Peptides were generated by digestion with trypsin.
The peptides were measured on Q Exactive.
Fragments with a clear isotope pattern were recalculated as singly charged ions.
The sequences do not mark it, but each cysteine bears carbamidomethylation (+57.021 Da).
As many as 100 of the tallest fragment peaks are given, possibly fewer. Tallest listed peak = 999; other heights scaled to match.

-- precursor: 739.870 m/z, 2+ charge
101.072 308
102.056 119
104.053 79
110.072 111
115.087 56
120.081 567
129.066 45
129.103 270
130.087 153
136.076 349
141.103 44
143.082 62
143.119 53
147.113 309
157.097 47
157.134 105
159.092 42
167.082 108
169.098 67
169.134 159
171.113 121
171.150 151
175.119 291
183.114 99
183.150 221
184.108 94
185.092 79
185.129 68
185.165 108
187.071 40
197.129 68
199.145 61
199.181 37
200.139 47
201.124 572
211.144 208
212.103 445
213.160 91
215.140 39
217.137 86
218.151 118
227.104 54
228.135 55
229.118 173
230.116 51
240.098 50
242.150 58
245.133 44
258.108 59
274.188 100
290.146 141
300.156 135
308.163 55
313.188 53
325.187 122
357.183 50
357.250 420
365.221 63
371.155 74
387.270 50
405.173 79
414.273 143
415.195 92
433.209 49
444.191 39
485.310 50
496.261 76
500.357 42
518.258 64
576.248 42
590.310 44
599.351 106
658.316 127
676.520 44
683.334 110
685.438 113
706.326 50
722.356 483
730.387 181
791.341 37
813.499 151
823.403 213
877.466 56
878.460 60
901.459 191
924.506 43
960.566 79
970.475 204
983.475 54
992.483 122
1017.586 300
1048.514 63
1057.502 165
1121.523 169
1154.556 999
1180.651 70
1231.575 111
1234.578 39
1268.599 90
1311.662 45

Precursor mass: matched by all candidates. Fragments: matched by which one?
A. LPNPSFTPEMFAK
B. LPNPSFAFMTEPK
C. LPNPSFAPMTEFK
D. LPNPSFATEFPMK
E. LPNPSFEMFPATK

A (LPNPSFTPEMFAK).

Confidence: 99%
Matched peaks:
y1: 147.113
y2: 218.151
y3: 365.221
y4: 496.261
y6: 722.356
y7: 823.403
y8: 970.475
y9: 1057.502
y10: 1154.556
y11: 1268.599
y12++: 683.334
b2: 211.144
b3: 325.187
b9: 983.475
y1-H2O: 129.103
y1-NH3: 130.087
y2-H2O: 200.139
y2-NH3: 201.124
b3-NH3: 308.163
a2: 183.150
internal-PSFT: 433.209
internal-PEMFA: 576.248
imm E: 102.056
imm M: 104.053
imm F: 120.081